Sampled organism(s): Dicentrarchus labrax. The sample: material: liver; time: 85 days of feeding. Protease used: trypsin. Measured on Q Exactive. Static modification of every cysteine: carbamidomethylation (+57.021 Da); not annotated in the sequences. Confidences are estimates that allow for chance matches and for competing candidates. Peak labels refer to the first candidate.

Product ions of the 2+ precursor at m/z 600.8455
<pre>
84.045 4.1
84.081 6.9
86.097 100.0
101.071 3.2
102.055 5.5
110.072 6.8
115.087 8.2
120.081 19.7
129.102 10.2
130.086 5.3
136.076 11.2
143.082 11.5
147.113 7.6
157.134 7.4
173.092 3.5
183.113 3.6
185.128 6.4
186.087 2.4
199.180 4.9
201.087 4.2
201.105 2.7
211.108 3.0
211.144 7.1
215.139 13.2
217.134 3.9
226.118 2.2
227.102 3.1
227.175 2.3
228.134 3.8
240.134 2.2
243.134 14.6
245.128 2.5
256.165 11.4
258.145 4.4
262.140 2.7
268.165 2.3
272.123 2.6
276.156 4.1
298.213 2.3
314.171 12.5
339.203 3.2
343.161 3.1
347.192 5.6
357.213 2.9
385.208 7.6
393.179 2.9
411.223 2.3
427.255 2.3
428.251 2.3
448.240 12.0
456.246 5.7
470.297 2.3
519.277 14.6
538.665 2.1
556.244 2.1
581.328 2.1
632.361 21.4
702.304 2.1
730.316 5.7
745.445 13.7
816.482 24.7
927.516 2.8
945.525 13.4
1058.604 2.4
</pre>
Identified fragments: 147.113 is y1 +K, 276.156 is y2 +E, 347.192 is y3 +A, 448.240 is y4 +T, 519.277 is y5 +A, 632.361 is y6 +L, 745.445 is y7 +I, 816.482 is y8 +A, 945.525 is y9 +E, 1058.604 is y10 +L, 143.082 is b2 +AA, 256.165 is b3 +L, 385.208 is b4 +E, 456.246 is b5 +A, 129.102 is y1-H2O, 130.086 is y1-NH3, 258.145 is y2-H2O, 927.516 is y9-H2O, 115.087 is a2, 357.213 is a4, 428.251 is a5, 157.134 is int(AL-CO), 173.092 is int(AT), 185.128 is int(AL), 199.180 is int(IL-CO), 201.087 is int(EA), 215.139 is int(LE-CO), 227.175 is int(IL), 243.134 is int(LE), 298.213 is int(AIL), 314.171 is int(ALE), 427.255 is int(LEAI), 84.045 is immonium E-H2O, 84.081 is immonium K-NH3, 86.097 is immonium L/I, 102.055 is immonium E
Call: AALEAILATAEK - confident
Modified residues: none
Chemical formula: C53H93N13O18
Share of listed intensity explained: 77%
Bonds covered: 10 of 11
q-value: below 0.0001
Taxon: Dicentrarchus labrax
Precursor neutral mass: 1199.676 Da
Stretches of unproven order: none